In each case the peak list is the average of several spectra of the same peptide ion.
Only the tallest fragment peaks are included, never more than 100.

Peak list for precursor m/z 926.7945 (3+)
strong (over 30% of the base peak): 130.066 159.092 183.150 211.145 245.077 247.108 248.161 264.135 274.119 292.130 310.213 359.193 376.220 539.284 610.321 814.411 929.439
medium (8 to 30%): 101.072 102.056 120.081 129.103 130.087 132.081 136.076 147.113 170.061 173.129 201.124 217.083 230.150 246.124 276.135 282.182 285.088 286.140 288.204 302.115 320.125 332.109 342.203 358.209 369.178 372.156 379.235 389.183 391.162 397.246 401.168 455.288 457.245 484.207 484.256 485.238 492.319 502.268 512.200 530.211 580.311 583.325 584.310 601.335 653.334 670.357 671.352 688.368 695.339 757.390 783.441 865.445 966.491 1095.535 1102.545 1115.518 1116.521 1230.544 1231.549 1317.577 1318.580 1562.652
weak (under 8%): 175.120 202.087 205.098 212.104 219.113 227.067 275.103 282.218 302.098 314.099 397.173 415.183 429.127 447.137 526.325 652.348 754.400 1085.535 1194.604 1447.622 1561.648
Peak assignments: y1 (175.120), y2 (288.204), y4 (580.311), y5 (695.339), y7 (865.445), y8 (966.491), y9 (1095.535), y10 (1194.604), b3 (342.203), b4 (455.288), a2 (201.124), imm Q (101.072), imm E (102.056), imm Y (136.076)
Putative peptide: IDLLLASQPLAEC[+57.0215]C[+57.0215]VETGIDYEIR
Certainty: probable, 90%
Modifications: carbamidomethylation on C13 and carbamidomethylation on C14
Chemical formula: C120H196N30O41S2
Share of listed intensity explained: 10%
Source protein: Exodeoxyribonuclease III (xthA, P09030)
Protein positions: 228-251
Organism: Escherichia coli
Order not shown by the fragments: I1-L3, L5-C14, G18-I19, Y21-E22

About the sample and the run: Taxonomy: Escherichia coli. For these spectra the fragmentation method was HCD.